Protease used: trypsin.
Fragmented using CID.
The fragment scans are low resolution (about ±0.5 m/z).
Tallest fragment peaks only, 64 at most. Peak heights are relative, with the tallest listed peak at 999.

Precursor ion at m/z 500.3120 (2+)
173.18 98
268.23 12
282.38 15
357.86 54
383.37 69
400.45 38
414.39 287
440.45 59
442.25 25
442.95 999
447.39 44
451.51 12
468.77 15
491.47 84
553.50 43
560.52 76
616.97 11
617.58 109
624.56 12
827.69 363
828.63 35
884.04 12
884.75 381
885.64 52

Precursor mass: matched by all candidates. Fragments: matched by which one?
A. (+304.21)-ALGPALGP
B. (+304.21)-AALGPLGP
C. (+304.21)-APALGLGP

Candidate B. Compare the matched b and y ions: 4 for A, 10 for B and 4 for C.

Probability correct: 99%
Identified fragments:
173.18 → y2+
383.37 → y4+
440.45 → y5+
447.39 → b2+
491.47 → precursor-H2O++
553.50 → y6+
560.52 → b3+
617.58 → b4+
624.56 → y7+
827.69 → b6+
828.63 → b6+ iso1
884.75 → b7+
885.64 → b7+ iso1